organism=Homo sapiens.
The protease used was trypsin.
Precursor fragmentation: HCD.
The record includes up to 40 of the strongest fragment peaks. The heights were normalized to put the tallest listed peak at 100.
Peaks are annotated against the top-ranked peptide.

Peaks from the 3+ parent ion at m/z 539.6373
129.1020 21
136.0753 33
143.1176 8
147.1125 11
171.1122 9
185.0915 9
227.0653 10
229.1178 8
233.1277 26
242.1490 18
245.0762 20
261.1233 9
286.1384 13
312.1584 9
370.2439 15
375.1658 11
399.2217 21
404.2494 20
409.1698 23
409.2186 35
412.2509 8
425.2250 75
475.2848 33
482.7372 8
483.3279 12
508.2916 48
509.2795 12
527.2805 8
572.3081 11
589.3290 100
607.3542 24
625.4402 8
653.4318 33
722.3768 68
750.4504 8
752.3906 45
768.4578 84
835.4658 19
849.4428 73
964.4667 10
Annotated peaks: 147.1125 is y1, 404.2494 is y4, 475.2848 is y5, 589.3290 is y6, 752.3906 is y7, 849.4428 is y8, 425.2250 is y8 2+, 964.4667 is y9, 482.7372 is y9 2+, 370.2439 is b3, 483.3279 is b4, 653.4318 is b6, 768.4578 is b7, 129.1020 is y1-H2O, 572.3081 is y6-NH3, 750.4504 is b7-H2O, 625.4402 is a6, 143.1176 is internal LG-CO, 171.1122 is internal LG, 229.1178 is internal ID, 233.1277 is internal PY-CO, 242.1490 is internal IQ, 261.1233 is internal PY, 286.1384 is internal GID, 375.1658 is internal PYN, 399.2217 is internal LGID, 412.2509 is internal IQLG, 136.0753 is immonium Y
Interpretation: KIQLGIDPYNAGSLK [0.99]
Modified residues: none
Formula: C73H121N19O22
Theoretical neutral mass: 1615.8934 Da
Precursor neutral mass: 1615.890 Da
Order not shown by the fragments: K1-Q3, G5-I6, G12-L14